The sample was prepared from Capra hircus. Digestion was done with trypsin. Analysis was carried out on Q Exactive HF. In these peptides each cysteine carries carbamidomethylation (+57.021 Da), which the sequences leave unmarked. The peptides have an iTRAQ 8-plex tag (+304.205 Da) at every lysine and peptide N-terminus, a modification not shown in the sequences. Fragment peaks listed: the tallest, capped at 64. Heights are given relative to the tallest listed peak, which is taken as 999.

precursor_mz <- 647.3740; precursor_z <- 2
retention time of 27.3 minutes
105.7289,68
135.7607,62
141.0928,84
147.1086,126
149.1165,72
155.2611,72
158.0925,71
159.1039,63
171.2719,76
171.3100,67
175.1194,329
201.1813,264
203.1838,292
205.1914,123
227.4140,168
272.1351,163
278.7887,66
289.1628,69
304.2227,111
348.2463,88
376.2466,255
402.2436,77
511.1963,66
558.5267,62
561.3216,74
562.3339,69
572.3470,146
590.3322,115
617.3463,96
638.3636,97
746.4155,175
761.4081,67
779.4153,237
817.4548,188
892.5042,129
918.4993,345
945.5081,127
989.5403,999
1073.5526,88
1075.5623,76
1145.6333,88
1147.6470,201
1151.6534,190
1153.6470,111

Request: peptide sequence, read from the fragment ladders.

Precursor m/z = 647.3740, charge = 2+, neutral mass = 1292.733 Da.

y series, read from the C-terminus, beginning at water plus a proton (19.018):
y1 175.1194: +156.1016 = R
y2 289.1628: +114.0434 = N
y3 402.2436: +113.0808 = L/I
y5 572.3470: +170.1034 = a gap that may be A + V, or G + L/I (this step gives no order)
y7 746.4155: +174.0685 = perhaps S + S
y8 817.4548: +71.0393 = A
y9 918.4993: +101.0445 = T
Step from the final y ion to the whole peptide (MH+): 375.24 = A with the terminal +304.21

From a start of one proton (1.007), the b ions read from the N-terminal end:
b1 376.2466: +375.2393 = A with the terminal +304.21
b? 779.4153: +403.1687 = a gap (residues unknown)
b? 892.5042: +113.0889 = L/I
Going from the last b ion to the whole peptide (MH+ minus water): 383.23 = a gap (residues unknown)

b 779.4153 plus y 572.3470 differs from the neutral mass plus two protons by 57.01 = G

Together the steps give ATA(174.0685 Da)GLLNR, with each open stretch written as its mass. L is written for L/I.

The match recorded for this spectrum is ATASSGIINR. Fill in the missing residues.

174.0685 Da is SS, whose residues add up to 174.064.
Whole peptide: calculated 1292.736 Da, measured 1292.733.

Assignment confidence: 0.99
Peak labels: 918.4993 y9+, 175.1194 y1+, 376.2466 b1+, 779.4153 b6+, 817.4548 y8+, 746.4155 y7+, 272.1351 y2-NH3+, 572.3470 y5+, 892.5042 b7+, 638.3636 precursor-H2O++, 617.3463 b4-H2O+, 402.2436 y3+, 158.0925 y1-NH3+, 289.1628 y2+, 761.4081 b6-H2O+